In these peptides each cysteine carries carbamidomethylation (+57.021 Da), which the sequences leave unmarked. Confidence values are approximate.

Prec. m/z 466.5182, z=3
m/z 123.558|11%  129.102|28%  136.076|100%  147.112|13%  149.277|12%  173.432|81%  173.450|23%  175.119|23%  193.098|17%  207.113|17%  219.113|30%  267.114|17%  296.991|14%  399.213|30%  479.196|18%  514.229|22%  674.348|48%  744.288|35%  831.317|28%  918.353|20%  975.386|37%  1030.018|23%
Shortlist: {"AGYMGSSDDDHSR": "99%"}
Modifications: none
Elemental formula: C54H80N18O24S
Error: +1.0 ppm
Bonds covered: 7 of 12
Protein: Tudor domain-containing protein 6 (Tdrd6, P61407)
Organism: Mus musculus
Observed mass: 1396.533 Da
Order taken from the database: A1-M4, H11-S12
Fragment assignments: imm Y at 136.076 | y(1) at 175.119 | y(3) at 399.213 | y(4) at 514.229 | y(6) at 744.288 | y(7) at 831.317 | y(8) at 918.353 | y(9) at 975.386

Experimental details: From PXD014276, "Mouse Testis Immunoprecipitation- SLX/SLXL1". The biological material was derived from Mus musculus. The sample: material: testis lysate; treatment: SLX/SLXL1 antibody immunoprecipitation. Proteins were subjected to digestion with trypsin. The fragments were produced by HCD.